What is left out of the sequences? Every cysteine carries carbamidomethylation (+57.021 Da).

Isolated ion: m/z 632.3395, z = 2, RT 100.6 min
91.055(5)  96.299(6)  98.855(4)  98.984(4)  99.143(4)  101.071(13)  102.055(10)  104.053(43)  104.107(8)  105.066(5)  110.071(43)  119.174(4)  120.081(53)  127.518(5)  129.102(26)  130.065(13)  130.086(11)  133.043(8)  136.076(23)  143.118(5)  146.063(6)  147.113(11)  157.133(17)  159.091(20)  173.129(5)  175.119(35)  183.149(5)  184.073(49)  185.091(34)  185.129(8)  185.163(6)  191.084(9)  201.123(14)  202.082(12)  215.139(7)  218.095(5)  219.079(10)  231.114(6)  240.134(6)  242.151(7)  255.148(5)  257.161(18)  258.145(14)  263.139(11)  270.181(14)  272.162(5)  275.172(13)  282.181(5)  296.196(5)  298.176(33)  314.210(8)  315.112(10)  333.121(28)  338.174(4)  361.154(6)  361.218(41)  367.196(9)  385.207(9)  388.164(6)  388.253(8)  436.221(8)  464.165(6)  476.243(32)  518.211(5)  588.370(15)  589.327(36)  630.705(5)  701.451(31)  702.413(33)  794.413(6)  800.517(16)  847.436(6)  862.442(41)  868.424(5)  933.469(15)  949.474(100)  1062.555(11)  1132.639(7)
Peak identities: y1 at 147.113, y2 at 275.172, y3 at 388.253, y5 at 588.370, y6 at 701.451, y7 at 800.517, y10 at 1132.639, b2 at 219.079, b3 at 333.121, b4 at 464.165, y1-H2O at 129.102, y1-NH3 at 130.086, y2-H2O at 257.161, y2-NH3 at 258.145, b3-H2O at 315.112, a2 at 191.084, Q immonium at 101.071, M immonium at 104.053
Peptide: MSNMVLSLIQK (0.90)
Mods: none; Elemental formula: C54H98N14O16S2; Calculated monoisotopic mass: 1262.6727 Da; Mass error: -6.5 ppm; Matched intensity: 24%; Protein match: Uncharacterized protein (JEQ12_019975, A0A6P3TAY9); Position in protein: 629-639; Precursor neutral mass: 1262.664 Da; Termini: one end was not made by the enzyme

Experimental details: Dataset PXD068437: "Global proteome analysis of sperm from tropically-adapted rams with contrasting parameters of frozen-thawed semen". Sample from Ovis aries. Label-free shotgun proteomics of sperm from tropically adapted hair rams classified as high or low semen freezability based on the loss of post-thaw motility. Each ram contributed two pooled sperm samples, from odd- and even-numbered collection days, each run in technical duplicate. The aim was to find proteins linked to sperm cryotolerance. Conditions of this sample: strain: hair sheep. Protease for the digest: trypsin. Data acquired on Q Exactive Plus.